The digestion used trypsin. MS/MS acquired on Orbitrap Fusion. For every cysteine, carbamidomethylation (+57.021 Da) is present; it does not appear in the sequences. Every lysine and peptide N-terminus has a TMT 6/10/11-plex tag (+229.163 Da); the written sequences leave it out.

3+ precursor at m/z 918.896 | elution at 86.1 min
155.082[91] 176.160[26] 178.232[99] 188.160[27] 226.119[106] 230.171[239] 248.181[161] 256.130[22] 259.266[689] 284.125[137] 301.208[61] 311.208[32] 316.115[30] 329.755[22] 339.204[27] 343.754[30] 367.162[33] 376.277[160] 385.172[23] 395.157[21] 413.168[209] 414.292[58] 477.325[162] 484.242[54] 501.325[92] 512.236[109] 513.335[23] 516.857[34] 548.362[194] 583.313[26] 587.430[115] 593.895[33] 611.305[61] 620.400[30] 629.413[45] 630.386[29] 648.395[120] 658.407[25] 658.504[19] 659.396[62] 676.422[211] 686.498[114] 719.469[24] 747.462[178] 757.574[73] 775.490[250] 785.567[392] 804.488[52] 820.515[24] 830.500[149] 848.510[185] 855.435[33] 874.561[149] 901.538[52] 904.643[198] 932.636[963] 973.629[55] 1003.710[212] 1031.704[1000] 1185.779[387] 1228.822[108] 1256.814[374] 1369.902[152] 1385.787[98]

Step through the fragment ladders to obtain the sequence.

Charge 3+ and m/z 918.896 put the neutral mass of the precursor at 2753.666 Da.

y ladder, starting at 19.018 for water plus a proton, read from the C-terminus:
y1 376.277: +357.259 = K(+229.16)
y2 477.325: +101.048 = T
y3 548.362: +71.037 = A
y4 676.422: +128.060 = Q
y5 775.490: +99.068 = V
y6 874.561: +99.071 = V
y7 973.629: +99.068 = V
y 1385.787: +412.158 = an open gap
Remainder from the last y ion to MH+: 1368.89 = an open gap

The b ions, taken from the N-terminus, build up from a proton (1.007):
b1 587.430: +586.423 = K(+229.16) with the terminal +229.16
b2 686.498: +99.068 = V
b3 785.567: +99.069 = V
b4 932.636: +147.069 = F
b5 1031.704: +99.068 = V
b7 1185.779: +154.075 = a gap that fits G + P (order open)
b8 1256.814: +71.035 = A
b9 1369.902: +113.088 = L/I

Reading, N- to C-terminus: KVVFV(154.075 Da)AL(412.158 Da)VVVQATK (unresolved stretches are given as masses). Leu and Ile weigh the same, so both are written L.

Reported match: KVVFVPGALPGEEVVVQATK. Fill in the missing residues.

Gap 154.075 -> PG (154.074)
Gap 412.158 -> PGEE (412.159)
Its calculated mass is 2753.666 Da, and the precursor gives 2753.666.

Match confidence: 99%
Annotation: [(1031.704, "b5"), (932.636, "b4"), (785.567, "b3"), (1185.779, "b7"), (1256.814, "b8"), (775.490, "y5"), (230.171, "tag ion"), (1003.710, "a5"), (676.422, "y4"), (413.168, "PGEE internal"), (904.643, "a4"), (548.362, "y3"), (477.325, "y2"), (376.277, "y1"), (1369.902, "b9"), (874.561, "y6"), (284.125, "PGE internal"), (587.430, "b1"), (686.498, "b2"), (512.236, "PGEEV internal"), (1228.822, "a8"), (226.119, "PGA internal"), (1385.787, "y11"), (155.082, "PG internal"), (757.574, "a3"), (659.396, "y4-NH3"), (611.305, "PGEEVV internal"), (973.629, "y7"), (343.754, "b2^2"), (620.400, "b8-NH3^2"), (316.115, "GEE internal"), (339.204, "PGAL internal"), (658.407, "y4-H2O"), (658.504, "a2")]